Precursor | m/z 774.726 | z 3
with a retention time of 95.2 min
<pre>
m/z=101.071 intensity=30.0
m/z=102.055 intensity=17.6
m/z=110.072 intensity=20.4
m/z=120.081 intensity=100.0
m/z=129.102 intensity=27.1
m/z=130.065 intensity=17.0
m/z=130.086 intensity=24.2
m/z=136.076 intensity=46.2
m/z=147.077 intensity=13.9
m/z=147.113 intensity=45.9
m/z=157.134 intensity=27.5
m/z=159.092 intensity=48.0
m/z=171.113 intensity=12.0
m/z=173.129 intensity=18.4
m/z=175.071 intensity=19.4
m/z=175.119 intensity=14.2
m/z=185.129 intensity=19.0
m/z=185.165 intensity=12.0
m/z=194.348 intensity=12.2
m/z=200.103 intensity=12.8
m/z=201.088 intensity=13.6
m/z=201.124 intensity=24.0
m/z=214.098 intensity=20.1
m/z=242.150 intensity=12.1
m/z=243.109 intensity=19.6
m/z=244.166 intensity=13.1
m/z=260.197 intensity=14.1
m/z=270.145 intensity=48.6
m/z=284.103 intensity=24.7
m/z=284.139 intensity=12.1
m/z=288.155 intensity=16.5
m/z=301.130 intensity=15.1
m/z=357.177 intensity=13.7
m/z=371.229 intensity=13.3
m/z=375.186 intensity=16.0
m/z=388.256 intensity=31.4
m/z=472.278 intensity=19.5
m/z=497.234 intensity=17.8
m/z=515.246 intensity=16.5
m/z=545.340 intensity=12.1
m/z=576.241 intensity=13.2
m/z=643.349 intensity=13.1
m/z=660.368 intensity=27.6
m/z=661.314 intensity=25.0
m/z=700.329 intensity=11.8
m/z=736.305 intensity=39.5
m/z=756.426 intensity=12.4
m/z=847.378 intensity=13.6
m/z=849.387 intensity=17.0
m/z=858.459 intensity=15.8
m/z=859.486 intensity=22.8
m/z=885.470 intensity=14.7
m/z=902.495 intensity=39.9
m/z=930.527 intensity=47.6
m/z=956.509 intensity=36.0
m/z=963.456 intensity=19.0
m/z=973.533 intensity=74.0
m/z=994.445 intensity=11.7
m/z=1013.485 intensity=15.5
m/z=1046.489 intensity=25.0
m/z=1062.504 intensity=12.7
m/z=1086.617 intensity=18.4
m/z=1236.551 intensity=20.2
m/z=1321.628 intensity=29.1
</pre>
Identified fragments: y(1) +K (147.113) | y(2) +I (260.197) | y(3) +Q (388.256) | y(4) +R[+0.9840] (545.340) | y(5) +D (660.368) | y(7) +EL (902.495) | y(8) +A (973.533) | y(9) +L (1086.617) | b(2) +SS (175.071) | b(3) +L (288.155) | b(4) +S (375.186) | b(7) +SAQ (661.314) | b(9) +AD (847.378) | b(10) +F (994.445) | b(12) +NQ (1236.551) | y(1)-H2O (129.102) | y(1)-NH3 (130.086) | y(3)-NH3 (371.229) | y(6)-NH3 (756.426) | y(7)-NH3 (885.470) | y(8)-NH3 (956.509) | b(3)-H2O (270.145) | b(4)-H2O (357.177) | b(6)-H2O (515.246) | a(2) (147.077) | int LA-CO (157.134) | int SL-CO (173.129) | int LA (185.129) | int AQ (200.103) | int AE (201.088) | int SL (201.124) | int QL (242.150) | int NQ (243.109) | Imm-Q (101.071) | Imm-E (102.055) | Imm-F (120.081)
Top hit: SSLSSAQADFNQLAELDR[+0.9840]QIK
Reliability: high, 95%
Lower-ranked matches: nothing close
PTMs: citrullination on R18 | Elemental formula: C98H160N28O37 | Theoretical neutral mass: 2321.1499 Da | Explained intensity: 61% | Backbone bonds with an ion: 14 of 20 | Protein: Spectrin alpha chain, non-erythrocytic 1 (SPTAN1, Q13813) | Residues: 2138-2158 | Organism: Homo sapiens | Order not fixed by the main ion series: S5-Q7, A8-D9, N11-Q12, E15-L16

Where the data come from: Taxon: Homo sapiens. Sample conditions: material: saliva; clinical group: healthy; fraction: 6. The peptides result from digestion with trypsin. Note that fragmentation was by HCD.